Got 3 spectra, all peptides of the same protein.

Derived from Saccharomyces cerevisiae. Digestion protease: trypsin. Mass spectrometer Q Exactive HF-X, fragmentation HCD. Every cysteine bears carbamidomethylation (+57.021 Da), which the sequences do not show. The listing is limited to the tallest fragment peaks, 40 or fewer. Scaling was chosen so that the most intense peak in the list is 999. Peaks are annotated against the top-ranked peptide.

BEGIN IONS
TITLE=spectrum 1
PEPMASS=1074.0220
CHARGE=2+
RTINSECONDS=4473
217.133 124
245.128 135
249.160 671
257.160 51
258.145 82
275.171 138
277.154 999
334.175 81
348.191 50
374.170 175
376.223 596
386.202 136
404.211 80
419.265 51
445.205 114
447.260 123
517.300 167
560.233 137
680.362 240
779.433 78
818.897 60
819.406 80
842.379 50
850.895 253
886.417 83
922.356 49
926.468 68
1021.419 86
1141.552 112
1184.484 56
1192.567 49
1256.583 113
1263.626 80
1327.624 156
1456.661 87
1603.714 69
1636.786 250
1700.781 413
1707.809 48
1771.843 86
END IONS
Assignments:
internal PF-CO: 217.133
internal PF: 245.128
a2: 249.160
y2-H2O: 257.160
y2-NH3: 258.145
y2: 275.171
b2: 277.154
internal PFE: 374.170
b3: 376.223
y3-H2O: 386.202
y3: 404.211
a4: 419.265
internal APFE: 445.205
b4: 447.260
y4: 517.300
internal PFEAD: 560.233
y5: 680.362
y6: 779.433
y14-CH4SO++: 818.897
y14-CH4SO++ isotope: 819.406
y14-NH3++: 842.379
y14++: 850.895
y15++: 886.417
y7: 926.468
y9: 1141.552
y10: 1256.583
y11-CH4SO: 1263.626
y11: 1327.624
y12: 1456.661
y13: 1603.714
y14-CH4SO: 1636.786
y14: 1700.781
y15: 1771.843
Suggested sequence: YIVAPFEADSQM[Oxidation]VYLEQK
P(correct): 0.99

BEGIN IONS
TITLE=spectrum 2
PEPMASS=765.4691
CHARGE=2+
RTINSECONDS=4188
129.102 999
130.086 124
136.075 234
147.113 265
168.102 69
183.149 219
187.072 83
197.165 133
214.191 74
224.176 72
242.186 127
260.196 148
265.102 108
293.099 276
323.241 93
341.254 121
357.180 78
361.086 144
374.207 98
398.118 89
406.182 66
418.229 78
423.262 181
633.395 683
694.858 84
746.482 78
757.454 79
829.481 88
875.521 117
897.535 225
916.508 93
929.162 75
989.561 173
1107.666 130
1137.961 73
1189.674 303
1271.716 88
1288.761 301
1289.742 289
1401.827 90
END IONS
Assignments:
y1-H2O: 129.102
y1-NH3: 130.086
imm Y: 136.075
y1: 147.113
a2: 214.191
b2-H2O: 224.176
b2: 242.186
y2: 260.196
b3-H2O: 323.241
b3: 341.254
internal PLY: 374.207
y3: 423.262
y5: 633.395
y6: 746.482
y7: 875.521
b8: 897.535
y8: 989.561
b10: 1107.666
y10: 1189.674
y11-NH3: 1271.716
y11: 1288.761
y12: 1401.827
Suggested sequence: KIVSLNEIPLYLK
P(correct): 0.99

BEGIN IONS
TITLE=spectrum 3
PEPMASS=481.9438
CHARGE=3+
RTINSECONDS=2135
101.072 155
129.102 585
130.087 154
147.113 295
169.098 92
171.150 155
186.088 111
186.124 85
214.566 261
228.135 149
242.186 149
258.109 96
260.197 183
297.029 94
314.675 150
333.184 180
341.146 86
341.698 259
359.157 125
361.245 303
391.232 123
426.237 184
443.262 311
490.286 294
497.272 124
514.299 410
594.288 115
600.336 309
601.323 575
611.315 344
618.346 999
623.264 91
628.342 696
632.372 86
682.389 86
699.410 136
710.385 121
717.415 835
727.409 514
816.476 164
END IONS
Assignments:
imm Q: 101.072
y1-H2O: 129.102
y1-NH3: 130.087
y1: 147.113
internal NA: 186.088
internal VQ: 228.135
b2: 242.186
internal QE: 258.109
y2: 260.197
b6++: 314.675
internal QET-H2O: 341.146
internal QET: 359.157
y3: 361.245
b4-NH3: 426.237
b4: 443.262
y4: 490.286
b5-NH3: 497.272
b5: 514.299
y5-H2O: 600.336
y5-NH3: 601.323
b6-NH3: 611.315
y5: 618.346
b6: 628.342
y6-H2O: 699.410
b7-NH3: 710.385
y6: 717.415
b7: 727.409
y7: 816.476
Suggested sequence: KLSNANVVQETLK
P(correct): 0.99

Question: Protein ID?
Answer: Exodeoxyribonuclease 1 (EXO1, P39875).

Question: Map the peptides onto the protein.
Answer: YIVAPFEADSQMVYLEQK (144-161), KIVSLNEIPLYLK (292-304), KLSNANVVQETLK (429-441).

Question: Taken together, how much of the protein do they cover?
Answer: Coverage 6% (44/702 residues).